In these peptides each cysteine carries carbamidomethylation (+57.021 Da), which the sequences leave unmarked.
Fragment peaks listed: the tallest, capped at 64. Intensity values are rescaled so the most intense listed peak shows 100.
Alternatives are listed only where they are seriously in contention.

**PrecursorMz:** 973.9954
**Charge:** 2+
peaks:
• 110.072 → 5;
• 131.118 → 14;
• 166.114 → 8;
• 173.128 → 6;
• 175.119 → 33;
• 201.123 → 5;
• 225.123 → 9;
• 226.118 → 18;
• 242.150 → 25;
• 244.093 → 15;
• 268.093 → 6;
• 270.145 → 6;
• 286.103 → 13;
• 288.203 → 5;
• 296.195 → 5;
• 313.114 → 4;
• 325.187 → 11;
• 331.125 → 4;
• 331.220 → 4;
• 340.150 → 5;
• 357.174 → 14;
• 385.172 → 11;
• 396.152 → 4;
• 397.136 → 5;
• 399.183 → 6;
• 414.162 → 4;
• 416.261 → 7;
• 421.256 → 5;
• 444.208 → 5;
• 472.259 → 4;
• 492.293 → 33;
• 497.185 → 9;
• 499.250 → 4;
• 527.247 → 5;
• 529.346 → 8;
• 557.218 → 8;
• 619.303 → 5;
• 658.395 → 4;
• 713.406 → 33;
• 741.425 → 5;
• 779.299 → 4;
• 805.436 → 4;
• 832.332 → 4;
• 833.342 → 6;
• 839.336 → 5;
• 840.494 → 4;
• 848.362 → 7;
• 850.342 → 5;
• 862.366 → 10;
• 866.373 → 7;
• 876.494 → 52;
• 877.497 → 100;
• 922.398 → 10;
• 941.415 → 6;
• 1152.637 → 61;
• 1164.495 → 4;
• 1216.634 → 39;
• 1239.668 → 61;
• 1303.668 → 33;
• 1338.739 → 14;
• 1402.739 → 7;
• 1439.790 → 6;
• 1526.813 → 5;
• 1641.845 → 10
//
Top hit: LQDSTVSPSQVM[Oxidation]ELQLR, 85%; else IQDSTVSPSQVM[Oxidation]ELQLR, 15%
These differ only by I and L, which have the same mass.
Calculated mass: 1945.9779 Da
Share of listed intensity explained: 44%
Cleavages seen: 11 of 16
Observed mass: 1945.976 Da
Peak assignments (first sequence): {"1152.637": "y10-CH4SO+", "1239.668": "y11-CH4SO+", "1216.634": "y10+", "1303.668": "y11+", "175.119": "y1+", "242.150": "b2+", "1338.739": "y12-CH4SO+", "357.174": "b3+", "1641.845": "y15-CH4SO+", "225.123": "b2-NH3+", "529.346": "y4+", "1402.739": "y12+", "416.261": "y3+", "1439.790": "y13-CH4SO+", "444.208": "b4+", "1526.813": "y14-CH4SO+", "288.203": "y2+", "741.425": "y6-CH4SO+", "340.150": "b3-NH3+", "527.247": "b5-H2O+", "331.125": "internal QDS", "658.395": "y5+", "840.494": "y7-CH4SO+", "313.114": "internal QDS-H2O"}

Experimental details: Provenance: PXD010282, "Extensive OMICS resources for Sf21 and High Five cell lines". Organisms in this study: Spodoptera frugiperda and Trichoplusia ni. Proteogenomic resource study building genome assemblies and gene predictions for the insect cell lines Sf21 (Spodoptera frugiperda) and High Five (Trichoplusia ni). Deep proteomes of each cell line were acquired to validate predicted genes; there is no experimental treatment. Protease for the digest: trypsin. Fragment m/z values are singly charged equivalents where a charge could be assigned, and as recorded otherwise.